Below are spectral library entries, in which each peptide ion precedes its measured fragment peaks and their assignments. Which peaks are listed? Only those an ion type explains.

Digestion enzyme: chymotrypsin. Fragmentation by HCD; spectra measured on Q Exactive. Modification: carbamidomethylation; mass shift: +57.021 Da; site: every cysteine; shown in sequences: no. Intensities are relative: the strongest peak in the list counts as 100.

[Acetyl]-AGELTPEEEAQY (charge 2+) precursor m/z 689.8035
136.075 8 immonium Y
171.076 9 b2
182.080 26 y1
187.071 87 int GE
200.103 8 int AQ
215.138 9 int LT
227.102 8 int PE
272.123 12 a3
293.113 8 y2-NH3
300.118 100 b3
310.136 9 y2
356.145 27 int PEE
413.202 24 b4
457.195 7 int TPEE
485.188 38 int PEEE
514.250 32 b5
556.226 33 int PEEEA
684.283 21 int PEEEAQ
865.356 24 y7
966.403 7 y8
Certainty: confident, 99%